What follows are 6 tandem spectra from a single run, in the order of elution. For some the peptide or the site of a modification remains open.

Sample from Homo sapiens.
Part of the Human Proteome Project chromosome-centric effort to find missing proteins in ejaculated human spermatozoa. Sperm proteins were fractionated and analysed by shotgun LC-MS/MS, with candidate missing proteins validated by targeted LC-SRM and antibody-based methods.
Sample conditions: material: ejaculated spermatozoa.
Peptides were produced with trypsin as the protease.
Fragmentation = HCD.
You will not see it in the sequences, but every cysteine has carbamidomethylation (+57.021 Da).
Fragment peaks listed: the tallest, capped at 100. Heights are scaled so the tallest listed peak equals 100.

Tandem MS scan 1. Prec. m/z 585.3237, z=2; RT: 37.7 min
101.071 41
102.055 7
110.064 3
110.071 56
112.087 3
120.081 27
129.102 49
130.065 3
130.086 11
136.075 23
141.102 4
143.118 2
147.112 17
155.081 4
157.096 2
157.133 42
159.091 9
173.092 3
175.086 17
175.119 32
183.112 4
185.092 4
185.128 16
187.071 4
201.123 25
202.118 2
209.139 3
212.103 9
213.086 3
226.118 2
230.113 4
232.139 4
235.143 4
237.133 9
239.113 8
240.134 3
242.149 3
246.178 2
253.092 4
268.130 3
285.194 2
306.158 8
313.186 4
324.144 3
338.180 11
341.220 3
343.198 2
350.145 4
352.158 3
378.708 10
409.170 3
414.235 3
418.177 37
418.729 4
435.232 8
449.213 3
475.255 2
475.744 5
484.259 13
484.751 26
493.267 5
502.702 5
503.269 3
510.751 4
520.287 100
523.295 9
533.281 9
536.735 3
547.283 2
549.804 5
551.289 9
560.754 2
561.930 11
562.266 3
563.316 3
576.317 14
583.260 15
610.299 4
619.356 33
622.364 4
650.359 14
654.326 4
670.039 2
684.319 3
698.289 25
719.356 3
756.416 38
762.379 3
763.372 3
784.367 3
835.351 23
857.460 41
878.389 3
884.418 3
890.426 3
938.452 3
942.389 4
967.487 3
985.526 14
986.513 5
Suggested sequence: ALQTHVPTFR (0.99)
Precursor mass error: -2.1 ppm; Residues the ladder does not order: P7-F9
Ions assigned:
175.119 → y1+
520.287 → y4+
619.356 → y5+
756.416 → y6+
378.708 → y6++
857.460 → y7+
985.526 → y8+
493.267 → y8++
549.804 → y9++
185.128 → b2+
313.186 → b3+
414.235 → b4+
551.289 → b5+
650.359 → b6+
503.269 → y4-NH3+
484.259 → y8-H2O++
484.751 → y8-NH3++
533.281 → b5-H2O+
157.133 → a2+
285.194 → a3+
523.295 → a5+
622.364 → a6+
576.317 → parent-H2O++
202.118 → internal-QT-CO
209.139 → internal-HV-CO
212.103 → internal-QT-H2O
230.113 → internal-QT
237.133 → internal-HV
239.113 → internal-TH
242.149 → internal-LQ
338.180 → internal-THV
343.198 → internal-LQT
435.232 → internal-THVP
101.071 → immonium Q
110.071 → immonium H
112.087 → immonium R-NH3
120.081 → immonium F

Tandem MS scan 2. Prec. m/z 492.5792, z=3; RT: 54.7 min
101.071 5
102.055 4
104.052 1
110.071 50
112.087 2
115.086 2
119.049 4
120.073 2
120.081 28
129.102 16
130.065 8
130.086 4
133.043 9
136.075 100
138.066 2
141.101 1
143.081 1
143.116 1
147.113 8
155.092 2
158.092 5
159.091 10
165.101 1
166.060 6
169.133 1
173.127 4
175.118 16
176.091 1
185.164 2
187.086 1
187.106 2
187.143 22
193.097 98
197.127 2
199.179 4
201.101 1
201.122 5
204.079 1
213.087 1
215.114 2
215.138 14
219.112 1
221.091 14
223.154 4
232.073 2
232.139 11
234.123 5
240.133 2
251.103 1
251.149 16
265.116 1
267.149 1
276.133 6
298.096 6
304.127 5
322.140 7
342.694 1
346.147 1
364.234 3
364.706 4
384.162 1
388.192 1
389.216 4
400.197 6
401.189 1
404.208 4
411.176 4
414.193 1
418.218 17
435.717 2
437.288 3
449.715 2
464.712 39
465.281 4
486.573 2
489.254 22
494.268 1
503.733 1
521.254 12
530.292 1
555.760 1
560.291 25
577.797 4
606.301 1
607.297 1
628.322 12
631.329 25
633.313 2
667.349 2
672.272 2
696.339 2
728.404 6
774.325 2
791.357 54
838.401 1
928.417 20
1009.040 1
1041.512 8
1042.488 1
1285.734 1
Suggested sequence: GYTLLHCAAAWGR (0.99)
Precursor mass error: +1.2 ppm; Residues the ladder does not order: G1-Y2
Ions assigned:
175.118 → y1+
232.139 → y2+
418.218 → y3+
489.254 → y4+
560.291 → y5+
631.329 → y6+
791.357 → y7+
928.417 → y8+
464.712 → y8++
521.254 → y9++
577.797 → y10++
628.322 → y11++
221.091 → b2+
322.140 → b3+
158.092 → y1-NH3+
215.114 → y2-NH3+
401.189 → y3-NH3+
201.101 → y3-NH3++
774.325 → y7-NH3+
304.127 → b3-H2O+
530.292 → b5-H2O+
667.349 → b6-H2O+
414.193 → b7-H2O++
449.715 → b8-H2O++
193.097 → a2+
486.573 → parent-H2O+++
115.086 → internal-AA-CO
143.081 → internal-AA
187.143 → internal-TL-CO
197.127 → internal-TL-H2O
204.079 → internal-CA-CO
215.138 → internal-TL
223.154 → internal-LH-CO
232.073 → internal-CA
251.149 → internal-LH
265.116 → internal-YT
298.096 → internal-HC
364.234 → internal-LLH
400.197 → internal-AAAW
465.281 → internal-TLLH
110.071 → immonium H
112.087 → immonium R-NH3
133.043 → immonium C(cam)
136.075 → immonium Y
159.091 → immonium W

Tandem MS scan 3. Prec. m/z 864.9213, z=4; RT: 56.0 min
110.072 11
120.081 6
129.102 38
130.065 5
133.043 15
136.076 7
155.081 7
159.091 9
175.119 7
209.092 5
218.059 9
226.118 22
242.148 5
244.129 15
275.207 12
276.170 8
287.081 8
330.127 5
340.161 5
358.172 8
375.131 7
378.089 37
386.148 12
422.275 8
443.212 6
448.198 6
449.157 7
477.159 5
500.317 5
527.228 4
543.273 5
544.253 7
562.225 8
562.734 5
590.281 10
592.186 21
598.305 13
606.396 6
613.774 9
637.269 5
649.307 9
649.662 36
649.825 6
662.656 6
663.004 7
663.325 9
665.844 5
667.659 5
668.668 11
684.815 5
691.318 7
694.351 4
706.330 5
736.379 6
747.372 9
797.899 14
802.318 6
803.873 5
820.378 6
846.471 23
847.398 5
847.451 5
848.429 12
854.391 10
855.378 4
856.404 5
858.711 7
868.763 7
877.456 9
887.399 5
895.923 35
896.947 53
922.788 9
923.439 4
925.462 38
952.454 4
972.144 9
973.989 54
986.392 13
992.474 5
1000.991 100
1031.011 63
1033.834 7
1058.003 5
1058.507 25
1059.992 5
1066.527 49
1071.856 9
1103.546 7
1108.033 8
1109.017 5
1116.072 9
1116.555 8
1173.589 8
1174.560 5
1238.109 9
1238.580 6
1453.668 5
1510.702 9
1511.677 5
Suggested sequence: DKNWFYKEDVAGGPGPTTYARPEPSIYQNR (0.99)
Precursor mass error: +0.8 ppm; Residues the ladder does not order: D1-K2, A20-R21, P22-E23, P24-N29
Ions assigned:
175.119 → y1+
877.456 → y7+
1103.546 → y9+
665.844 → y11++
747.372 → y12++
797.899 → y13++
848.429 → y14++
896.947 → y15++
598.305 → y15+++
925.462 → y16++
973.989 → y17++
649.662 → y17+++
668.668 → y18+++
1031.011 → y19++
1066.527 → y20++
1116.072 → y21++
1173.589 → y22++
1238.109 → y23++
922.788 → y25+++
1033.834 → y27+++
1071.856 → y28+++
244.129 → b2+
358.172 → b3+
544.253 → b4+
691.318 → b5+
854.391 → b6+
613.774 → b9++
1453.668 → b12+
1510.702 → b13+
543.273 → y9-H2O++
1058.003 → y20-NH3++
226.118 → b2-H2O+
340.161 → b3-H2O+
527.228 → b4-NH3+
923.439 → b17-NH3++
663.325 → a5+
155.081 → internal-GP
448.198 → internal-NWF
120.081 → immonium F
136.076 → immonium Y
159.091 → immonium W

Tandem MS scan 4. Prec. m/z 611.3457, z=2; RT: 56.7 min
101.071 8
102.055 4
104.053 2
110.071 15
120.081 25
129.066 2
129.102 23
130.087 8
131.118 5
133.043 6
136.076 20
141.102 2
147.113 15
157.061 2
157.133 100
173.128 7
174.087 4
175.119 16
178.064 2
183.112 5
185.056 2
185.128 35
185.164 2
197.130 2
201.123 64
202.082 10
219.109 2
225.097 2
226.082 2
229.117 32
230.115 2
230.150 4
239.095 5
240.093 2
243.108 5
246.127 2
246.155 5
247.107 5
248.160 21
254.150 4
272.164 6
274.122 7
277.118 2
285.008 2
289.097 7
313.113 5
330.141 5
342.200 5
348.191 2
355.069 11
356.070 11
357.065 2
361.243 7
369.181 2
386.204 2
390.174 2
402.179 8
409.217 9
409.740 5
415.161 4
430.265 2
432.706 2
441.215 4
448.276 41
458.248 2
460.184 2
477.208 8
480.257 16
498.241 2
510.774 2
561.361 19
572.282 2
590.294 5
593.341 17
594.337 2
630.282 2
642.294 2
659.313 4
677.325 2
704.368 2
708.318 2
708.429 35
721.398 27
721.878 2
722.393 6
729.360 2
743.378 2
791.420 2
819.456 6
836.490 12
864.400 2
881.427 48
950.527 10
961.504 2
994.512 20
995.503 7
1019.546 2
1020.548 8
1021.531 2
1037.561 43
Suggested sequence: ALSNQFISLTK (0.99)
Precursor mass error: +0.3 ppm; Residues the ladder does not order: A1-L2
Ions assigned:
147.113 → y1+
248.160 → y2+
361.243 → y3+
448.276 → y4+
561.361 → y5+
708.429 → y6+
836.490 → y7+
950.527 → y8+
1037.561 → y9+
185.128 → b2+
386.204 → b4+
129.102 → y1-H2O+
130.087 → y1-NH3+
230.150 → y2-H2O+
430.265 → y4-H2O+
819.456 → y7-NH3+
409.740 → y7-H2O++
1019.546 → y9-H2O+
510.774 → y9-NH3++
254.150 → b3-H2O+
369.181 → b4-NH3+
157.133 → a2+
173.128 → internal-LS-CO
174.087 → internal-SN-CO
183.112 → internal-LS-H2O
201.123 → internal-LS
202.082 → internal-SN
243.108 → internal-NQ
330.141 → internal-SNQ
348.191 → internal-FIS
390.174 → internal-NQF
477.208 → internal-SNQF
101.071 → immonium Q
120.081 → immonium F

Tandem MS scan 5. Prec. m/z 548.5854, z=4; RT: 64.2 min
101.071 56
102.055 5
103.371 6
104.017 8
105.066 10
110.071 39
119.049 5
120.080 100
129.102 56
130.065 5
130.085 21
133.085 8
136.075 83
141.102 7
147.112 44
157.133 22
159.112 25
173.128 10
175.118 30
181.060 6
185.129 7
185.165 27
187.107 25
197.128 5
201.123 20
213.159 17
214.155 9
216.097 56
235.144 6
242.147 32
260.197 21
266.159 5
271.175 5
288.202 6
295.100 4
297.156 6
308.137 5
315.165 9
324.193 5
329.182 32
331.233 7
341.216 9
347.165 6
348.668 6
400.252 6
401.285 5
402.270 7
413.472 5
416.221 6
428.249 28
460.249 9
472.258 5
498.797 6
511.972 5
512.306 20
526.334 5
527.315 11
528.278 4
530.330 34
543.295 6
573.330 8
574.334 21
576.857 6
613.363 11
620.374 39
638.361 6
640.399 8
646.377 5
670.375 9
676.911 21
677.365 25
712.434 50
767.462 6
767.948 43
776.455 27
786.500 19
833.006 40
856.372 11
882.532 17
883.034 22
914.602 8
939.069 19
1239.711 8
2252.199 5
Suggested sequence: VSQLVLQAISTHKGLTLAALK (0.99)
Precursor mass error: +1.1 ppm; Residues the ladder does not order: V1-S2, G14-L17
Ions assigned:
147.112 → y1+
260.197 → y2+
331.233 → y3+
402.270 → y4+
786.500 → y8+
914.602 → y9+
526.334 → y10++
576.857 → y11++
620.374 → y12++
676.911 → y13++
712.434 → y14++
776.455 → y15++
833.006 → y16++
882.532 → y17++
939.069 → y18++
187.107 → b2+
315.165 → b3+
428.249 → b4+
527.315 → b5+
640.399 → b6+
129.102 → y1-H2O+
130.085 → y1-NH3+
767.462 → y15-H2O++
767.948 → y15-NH3++
297.156 → b3-H2O+
159.112 → a2+
400.252 → a4+
329.182 → internal-SQL
341.216 → internal-QLV
101.071 → immonium Q
110.071 → immonium H
883.034 → y17++ isotope
Likely co-fragmented peptide: DSHSLTTNIM(ox)EILR/3 at m/z 549.28, with y1+ 175.118, y2+ 288.202, y3+ 401.285, y4+ 530.330, y5+ 677.365, b8+ 856.372

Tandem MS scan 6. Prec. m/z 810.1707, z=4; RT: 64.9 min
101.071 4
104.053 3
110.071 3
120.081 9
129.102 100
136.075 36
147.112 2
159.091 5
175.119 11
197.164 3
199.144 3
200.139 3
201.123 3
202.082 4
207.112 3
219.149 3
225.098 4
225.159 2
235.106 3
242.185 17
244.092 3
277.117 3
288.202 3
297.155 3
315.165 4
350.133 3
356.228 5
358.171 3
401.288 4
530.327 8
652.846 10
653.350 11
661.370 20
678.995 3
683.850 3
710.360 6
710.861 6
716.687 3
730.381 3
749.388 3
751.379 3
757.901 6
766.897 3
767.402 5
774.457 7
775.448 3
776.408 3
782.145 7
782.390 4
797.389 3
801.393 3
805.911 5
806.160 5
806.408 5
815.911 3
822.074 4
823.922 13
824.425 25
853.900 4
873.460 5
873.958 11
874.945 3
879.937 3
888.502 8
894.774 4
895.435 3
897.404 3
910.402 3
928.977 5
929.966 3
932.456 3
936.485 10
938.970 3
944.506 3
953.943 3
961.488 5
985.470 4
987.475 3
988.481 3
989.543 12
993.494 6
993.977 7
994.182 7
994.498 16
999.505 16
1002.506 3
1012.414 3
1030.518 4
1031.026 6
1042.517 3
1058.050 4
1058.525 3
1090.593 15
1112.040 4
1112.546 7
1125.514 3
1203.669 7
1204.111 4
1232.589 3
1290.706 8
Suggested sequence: LKNSLFEYQKN(deam)NKDSHSLTTNIMEILR (0.55); alternatively LKNSLFEYQ(deam)KNNKDSHSLTTNIMEILR (0.35)
The peaks do not settle the modification site.
Ions assigned for the leading candidate:
175.119 → y1+
288.202 → y2+
401.288 → y3+
530.327 → y4+
661.370 → y5+
774.457 → y6+
888.502 → y7+
989.543 → y8+
1090.593 → y9+
1203.669 → y10+
1290.706 → y11+
757.901 → y13++
936.485 → y16++
1058.050 → y18++
894.774 → y22+++
932.456 → y23+++
961.488 → y24+++
999.505 → y25+++
242.185 → b2+
356.228 → b3+
683.850 → b11++
678.995 → b17+++
716.687 → b18+++
1232.589 → b21++
822.074 → b21+++
749.388 → y13-NH3++
806.408 → y14-H2O++
985.470 → y17-NH3++
225.159 → b2-NH3+
805.911 → parent-NH3++++
297.155 → internal-NSL-H2O
315.165 → internal-NSL
358.171 → internal-KN(deam)N
101.071 → immonium Q
104.053 → immonium M
110.071 → immonium H
120.081 → immonium F
136.075 → immonium Y
806.160 → parent-NH3++++ isotope